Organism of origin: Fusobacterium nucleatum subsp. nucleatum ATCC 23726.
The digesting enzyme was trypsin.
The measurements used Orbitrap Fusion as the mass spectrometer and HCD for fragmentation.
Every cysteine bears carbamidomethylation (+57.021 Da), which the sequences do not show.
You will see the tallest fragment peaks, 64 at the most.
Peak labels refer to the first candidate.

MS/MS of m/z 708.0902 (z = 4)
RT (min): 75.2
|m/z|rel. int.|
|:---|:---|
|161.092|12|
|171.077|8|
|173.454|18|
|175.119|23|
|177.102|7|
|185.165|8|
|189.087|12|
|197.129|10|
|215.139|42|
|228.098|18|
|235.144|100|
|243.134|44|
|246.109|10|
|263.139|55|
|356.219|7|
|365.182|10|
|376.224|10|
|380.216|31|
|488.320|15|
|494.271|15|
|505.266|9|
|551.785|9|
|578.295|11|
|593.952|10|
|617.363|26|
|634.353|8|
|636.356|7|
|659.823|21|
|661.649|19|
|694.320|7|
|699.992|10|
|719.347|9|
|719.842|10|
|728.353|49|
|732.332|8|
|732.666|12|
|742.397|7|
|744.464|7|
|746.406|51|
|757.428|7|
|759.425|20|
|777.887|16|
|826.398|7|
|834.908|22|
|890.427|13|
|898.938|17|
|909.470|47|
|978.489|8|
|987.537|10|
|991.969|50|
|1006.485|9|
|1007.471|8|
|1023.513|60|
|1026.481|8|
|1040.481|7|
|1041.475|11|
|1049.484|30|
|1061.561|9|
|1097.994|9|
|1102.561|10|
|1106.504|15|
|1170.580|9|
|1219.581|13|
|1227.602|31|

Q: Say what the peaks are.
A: y1 +R = 175.119, y6 = 759.425, y6 2+ = 380.216, y8 +ID = 987.537, y8 2+ = 494.271, y9 +D = 1102.561, y9 2+ = 551.785, y11 2+ +TD = 659.823, y12 2+ +H = 728.353, y13 2+ +V = 777.887, y14 2+ +N = 834.908, y15 2+ +Q = 898.938, y17 2+ +GE = 991.969, y17 3+ = 661.649, y18 2+ +N[+0.9840] = 1049.484, y18 3+ = 699.992, y19 2+ +N = 1106.504, b2 +YV = 263.139, b3 +I = 376.224, b4 +E = 505.266, y6-NH3 = 742.397, y12-H2O 2+ = 719.347, y12-NH3 2+ = 719.842, y14-NH3 2+ = 826.398, y15-NH3 2+ = 890.427, y18-H2O 2+ = 1040.481, y19-NH3 2+ = 1097.994, a2 = 235.144, int(IE-CO) = 215.139, int(IE) = 243.134, int(IEL) = 356.219

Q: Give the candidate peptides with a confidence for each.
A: {"YVIELNN[+0.9840]GEQNVHTDDIDNLSNRR": "98%"}

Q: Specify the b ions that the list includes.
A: b2, b3 and b4.

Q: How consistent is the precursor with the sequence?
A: Error -0.3 ppm vs. calculated m/z 708.0904.

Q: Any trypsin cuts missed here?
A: 1, namely after R23.

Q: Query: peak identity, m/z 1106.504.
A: m/z 1106.504 is labelled y19 2+, which refers to the last 19 residues (NNGEQNVHTDDIDNLSNRR), charge 2+.